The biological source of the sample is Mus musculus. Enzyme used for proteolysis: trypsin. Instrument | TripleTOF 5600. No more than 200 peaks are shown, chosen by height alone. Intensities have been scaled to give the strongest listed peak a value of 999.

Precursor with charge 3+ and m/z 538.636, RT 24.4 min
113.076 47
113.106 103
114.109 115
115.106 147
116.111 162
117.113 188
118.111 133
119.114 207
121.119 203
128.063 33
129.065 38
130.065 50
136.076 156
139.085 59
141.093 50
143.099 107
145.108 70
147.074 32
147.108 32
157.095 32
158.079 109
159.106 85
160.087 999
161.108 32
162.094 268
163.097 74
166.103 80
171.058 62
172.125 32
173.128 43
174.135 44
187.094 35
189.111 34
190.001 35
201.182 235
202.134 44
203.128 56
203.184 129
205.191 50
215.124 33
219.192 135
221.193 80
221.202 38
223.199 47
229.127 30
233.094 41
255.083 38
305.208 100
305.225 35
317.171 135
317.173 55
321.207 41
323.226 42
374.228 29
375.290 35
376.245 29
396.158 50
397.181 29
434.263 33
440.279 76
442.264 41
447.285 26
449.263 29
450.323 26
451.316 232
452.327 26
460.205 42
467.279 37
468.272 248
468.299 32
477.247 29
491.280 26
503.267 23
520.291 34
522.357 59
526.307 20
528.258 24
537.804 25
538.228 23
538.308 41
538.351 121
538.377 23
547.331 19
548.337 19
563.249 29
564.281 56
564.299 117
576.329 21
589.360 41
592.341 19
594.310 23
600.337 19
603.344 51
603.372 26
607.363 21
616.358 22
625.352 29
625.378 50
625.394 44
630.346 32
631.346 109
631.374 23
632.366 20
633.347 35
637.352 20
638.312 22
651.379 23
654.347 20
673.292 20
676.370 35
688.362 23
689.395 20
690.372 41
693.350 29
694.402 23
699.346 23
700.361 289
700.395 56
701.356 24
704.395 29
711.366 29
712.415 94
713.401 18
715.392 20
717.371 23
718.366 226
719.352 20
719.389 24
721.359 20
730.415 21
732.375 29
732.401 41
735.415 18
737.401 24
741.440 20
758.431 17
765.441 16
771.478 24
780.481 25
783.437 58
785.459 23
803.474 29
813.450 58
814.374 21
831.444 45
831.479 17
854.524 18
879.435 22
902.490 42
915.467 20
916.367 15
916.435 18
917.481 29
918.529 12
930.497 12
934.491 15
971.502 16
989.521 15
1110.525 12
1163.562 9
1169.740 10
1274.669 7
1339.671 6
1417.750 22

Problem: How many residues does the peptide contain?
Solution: It has 9 residues.

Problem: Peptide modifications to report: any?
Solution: Yes, the peptide carries an iTRAQ 8-plex tag on the N-terminus and an iTRAQ 8-plex tag on K9.

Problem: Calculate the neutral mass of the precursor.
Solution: 1612.886 Da, obtained as 3 × (m/z − 1.00728).

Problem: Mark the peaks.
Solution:
451.316 y1
625.378 y3
712.415 y4
783.437 y5
468.272 b1
631.346 b2
718.366 b3
831.444 b4
902.490 b5
989.521 b6
1163.562 b8
607.363 y3-H2O
694.402 y4-H2O
765.441 y5-H2O
700.361 b3-H2O
813.450 b4-H2O
971.502 b6-H2O
440.279 a1
603.344 a2
690.372 a3
136.076 Imm-Y
113.106 tag reporter
114.109 tag reporter
115.106 tag reporter
116.111 tag reporter
117.113 tag reporter
118.111 tag reporter
119.114 tag reporter
121.119 tag reporter

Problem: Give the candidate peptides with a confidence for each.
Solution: [+304.2054]-YYSIASSSK[+304.2054] [confident]